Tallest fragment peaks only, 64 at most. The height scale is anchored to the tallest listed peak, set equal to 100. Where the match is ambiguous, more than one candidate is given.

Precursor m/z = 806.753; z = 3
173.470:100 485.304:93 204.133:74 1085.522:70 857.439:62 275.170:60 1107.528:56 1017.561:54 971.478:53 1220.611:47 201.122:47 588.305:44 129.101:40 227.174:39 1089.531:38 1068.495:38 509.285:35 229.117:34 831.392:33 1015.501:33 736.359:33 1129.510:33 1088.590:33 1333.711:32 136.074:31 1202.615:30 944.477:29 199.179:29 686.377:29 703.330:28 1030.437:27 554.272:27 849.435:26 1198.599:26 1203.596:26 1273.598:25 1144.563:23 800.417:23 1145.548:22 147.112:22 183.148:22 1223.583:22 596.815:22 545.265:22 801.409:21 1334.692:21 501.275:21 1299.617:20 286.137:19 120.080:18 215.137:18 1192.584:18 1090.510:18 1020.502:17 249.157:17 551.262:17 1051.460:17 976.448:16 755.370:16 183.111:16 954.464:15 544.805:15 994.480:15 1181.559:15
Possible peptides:
1) LDGAEIHIGNSLLNNGNSNPLAGK, 99%
Mods: none
Share of listed intensity explained: 57%
Cleavages seen: 16 of 23
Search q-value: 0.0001
Order not shown by the fragments: L1-D2, A4-H7, G9-N10, S18-N19, P20-L21
Fragment ions:
ion	m/z
y1-H2O+	129.101
y1+	147.112
int LL-CO	199.179
a2+	201.122
y2+	204.133
int LL	227.174
b2+	229.117
y3+	275.170
b3+	286.137
y5+	485.304
b11-H2O++	545.265
b11++	554.272
y7+	686.377
b7+	736.359
y8+	800.417
b8+	849.435
y9+	857.439
y10-NH3+	954.464
y10+	971.478
b10+	1020.502
y11-NH3+	1068.495
y11+	1085.522
b11-H2O+	1089.531
b11-NH3+	1090.510
b11+	1107.528
y23-NH3++	1144.563
y12+	1198.599
b12-H2O+	1202.615
b12-NH3+	1203.596
b12+	1220.611
b13+	1333.711

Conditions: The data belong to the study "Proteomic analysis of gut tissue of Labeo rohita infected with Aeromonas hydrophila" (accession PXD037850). Organism of origin: Labeo rohita. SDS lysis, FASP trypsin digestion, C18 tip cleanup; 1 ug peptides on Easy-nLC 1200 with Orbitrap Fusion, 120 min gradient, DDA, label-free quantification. Sample details: material: intestine tissue; treatment: vehicle (PBS injection); time: 48 hours post infection. Peptides were generated by digestion with trypsin. Instrument used: Orbitrap Fusion. Fragmentation used: HCD.